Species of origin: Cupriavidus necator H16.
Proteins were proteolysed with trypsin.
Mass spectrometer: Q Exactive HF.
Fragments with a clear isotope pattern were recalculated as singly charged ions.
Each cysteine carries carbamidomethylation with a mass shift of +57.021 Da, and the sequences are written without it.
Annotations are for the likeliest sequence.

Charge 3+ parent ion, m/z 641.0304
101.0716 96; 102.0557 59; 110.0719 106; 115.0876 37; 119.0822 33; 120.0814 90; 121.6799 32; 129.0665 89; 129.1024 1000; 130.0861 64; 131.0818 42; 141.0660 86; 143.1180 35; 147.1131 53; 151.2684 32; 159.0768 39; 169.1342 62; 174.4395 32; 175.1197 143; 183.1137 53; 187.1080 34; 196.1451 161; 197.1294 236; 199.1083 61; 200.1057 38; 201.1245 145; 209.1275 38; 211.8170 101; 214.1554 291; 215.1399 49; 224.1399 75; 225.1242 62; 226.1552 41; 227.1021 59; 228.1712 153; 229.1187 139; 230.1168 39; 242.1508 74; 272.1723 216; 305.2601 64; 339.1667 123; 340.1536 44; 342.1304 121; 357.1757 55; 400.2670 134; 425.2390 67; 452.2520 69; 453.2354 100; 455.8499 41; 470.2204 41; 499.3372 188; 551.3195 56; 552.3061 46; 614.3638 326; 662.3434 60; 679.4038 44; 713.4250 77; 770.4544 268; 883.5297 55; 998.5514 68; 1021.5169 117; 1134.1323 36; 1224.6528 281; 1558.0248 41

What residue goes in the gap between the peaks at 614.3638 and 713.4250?
A difference of 99.0612 is observed; it matches valine (V), residue mass 99.0684.

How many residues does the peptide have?
The peptide is 17 residues long.

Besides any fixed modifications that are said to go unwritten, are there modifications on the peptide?
No, none to report.

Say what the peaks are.
175.1197 y1 +R
272.1723 y2 +P
400.2670 y3 +K
499.3372 y4 +V
614.3638 y5 +D
713.4250 y6 +V
770.4544 y7 +G
883.5297 y8 +L
998.5514 y9 +D
1224.6528 y11 +PE
242.1508 b2 +QL
357.1757 b3 +D
224.1399 b2-H2O
225.1242 b2-NH3
339.1667 b3-H2O
340.1536 b3-NH3
452.2520 b4-H2O
453.2354 b4-NH3
551.3195 b5-H2O
552.3061 b5-NH3
679.4038 b6-H2O
1021.5169 b9-NH3
101.0716 a1
214.1554 a2
199.1083 PE-CO internal
201.1245 LD-CO internal
226.1552 KP internal
227.1021 PE internal
228.1712 VK internal
229.1187 LD internal
342.1304 PED internal
102.0557 imm. E

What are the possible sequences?
QLDIVKPEDLGVDVKPR
Match confidence: confident, 99%

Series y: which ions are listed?
y1, y2, y3, y4, y5, y6, y7, y8, y9 and y11.

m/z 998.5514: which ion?
What appears at m/z 998.5514 is y9, namely the last 9 residues (DLGVDVKPR), charge 1+.

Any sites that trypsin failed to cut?
Zero.